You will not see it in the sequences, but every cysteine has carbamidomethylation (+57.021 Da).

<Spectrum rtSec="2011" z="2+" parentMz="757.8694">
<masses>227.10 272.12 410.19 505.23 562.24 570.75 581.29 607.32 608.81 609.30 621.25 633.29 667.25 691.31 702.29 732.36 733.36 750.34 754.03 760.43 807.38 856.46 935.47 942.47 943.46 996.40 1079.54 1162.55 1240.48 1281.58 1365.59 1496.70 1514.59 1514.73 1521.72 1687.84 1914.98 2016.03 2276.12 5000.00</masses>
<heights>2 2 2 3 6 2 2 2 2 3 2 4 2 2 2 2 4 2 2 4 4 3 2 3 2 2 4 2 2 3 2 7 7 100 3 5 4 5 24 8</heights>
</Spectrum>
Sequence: [Gln->pyro-Glu]-QLEPEKSEEIDSK
P(correct): 90%
Modified residues: cyclisation to pyroglutamate on the N-terminus; Formula: C64H103N15O27; Mass error: +6.2 ppm; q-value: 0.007; Neutral mass: 1513.724 Da; Stretches of unproven order: Q1-E3, P4-E5, S7-D11, S12-K13
Peak identities:
- b5-H2O, 562.24
- y10++, 581.29
- y7, 807.38
- y8, 935.47
- b11, 1281.58
- precursor, 1514.73

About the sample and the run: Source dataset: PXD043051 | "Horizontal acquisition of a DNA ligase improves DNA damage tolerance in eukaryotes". Sample from Adineta vaga. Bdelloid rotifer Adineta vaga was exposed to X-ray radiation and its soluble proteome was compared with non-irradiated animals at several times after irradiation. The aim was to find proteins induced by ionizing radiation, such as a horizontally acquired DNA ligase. Experimental condition: material: whole animal soluble protein extract. The sample was digested using trypsin. Run on timsTOF Pro.